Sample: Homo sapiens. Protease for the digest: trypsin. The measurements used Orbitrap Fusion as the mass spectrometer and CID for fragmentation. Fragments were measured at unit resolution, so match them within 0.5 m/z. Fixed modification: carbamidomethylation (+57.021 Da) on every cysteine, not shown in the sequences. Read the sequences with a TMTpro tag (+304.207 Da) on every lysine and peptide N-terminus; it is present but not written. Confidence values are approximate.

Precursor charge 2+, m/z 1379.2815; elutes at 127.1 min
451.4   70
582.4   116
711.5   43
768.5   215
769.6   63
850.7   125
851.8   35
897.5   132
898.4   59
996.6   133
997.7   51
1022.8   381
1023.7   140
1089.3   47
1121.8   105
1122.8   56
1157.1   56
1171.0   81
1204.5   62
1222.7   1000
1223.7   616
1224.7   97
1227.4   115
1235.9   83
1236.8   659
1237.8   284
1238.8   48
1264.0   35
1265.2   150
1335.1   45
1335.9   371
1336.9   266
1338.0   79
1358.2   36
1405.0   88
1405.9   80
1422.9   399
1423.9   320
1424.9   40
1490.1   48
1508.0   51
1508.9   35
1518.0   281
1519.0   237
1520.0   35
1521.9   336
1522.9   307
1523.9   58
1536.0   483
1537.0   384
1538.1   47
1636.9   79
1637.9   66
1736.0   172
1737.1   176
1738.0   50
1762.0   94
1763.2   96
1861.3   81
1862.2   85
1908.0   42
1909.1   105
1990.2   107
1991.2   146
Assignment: LKGDVDVSLPEVEGEMK [high, 99%]
PTMs: only the fixed ones
Calculated mass: 2756.5452 Da
Precursor error: +1.2 ppm
Share of listed intensity explained: 82%
Bonds covered: 13 of 16
Organism: Homo sapiens
Observed mass: 2756.548 Da
Peak identities:
451.4   70 [y1]
582.4   116 [y2]
711.5   43 [y3]
768.5   215 [y4]
769.6   63 [y4 isotope]
850.7   125 [b2]
851.8   35 [b2 isotope]
897.5   132 [y5]
898.4   59 [y5 isotope]
996.6   133 [y6]
997.7   51 [y6 isotope]
1022.8   381 [b4]
1023.7   140 [b4 isotope]
1089.3   47 [n/a]
1121.8   105 [b5]
1122.8   56 [b5 isotope]
1157.1   56 [n/a]
1171.0   81 [y16^2+]
1204.5   62 [n/a]
1222.7   1000 [y8]
1223.7   616 [y8 isotope]
1224.7   97 [n/a]
1227.4   115 [n/a]
1235.9   83 [n/a]
1236.8   659 [b6]
1237.8   284 [b6 isotope]
1238.8   48 [n/a]
1264.0   35 [n/a]
1265.2   150 [n/a]
1335.1   45 [n/a]
1335.9   371 [b7]
1336.9   266 [b7 isotope]
1338.0   79 [n/a]
1358.2   36 [n/a]
1405.0   88 [b8-18]
1405.9   80 [n/a]
1422.9   399 [y10 or b8]
1423.9   320 [n/a]
1424.9   40 [n/a]
1490.1   48 [n/a]
1508.0   51 [a9]
1508.9   35 [n/a]
1518.0   281 [b9-18]
1519.0   237 [n/a]
1520.0   35 [n/a]
1521.9   336 [y11]
1522.9   307 [y11 isotope]
1523.9   58 [n/a]
1536.0   483 [b9]
1537.0   384 [b9 isotope]
1538.1   47 [n/a]
1636.9   79 [y12]
1637.9   66 [y12 isotope]
1736.0   172 [y13]
1737.1   176 [y13 isotope]
1738.0   50 [n/a]
1762.0   94 [b11]
1763.2   96 [b11 isotope]
1861.3   81 [b12]
1862.2   85 [b12 isotope]
1908.0   42 [y15]
1909.1   105 [n/a]
1990.2   107 [b13]
1991.2   146 [b13 isotope]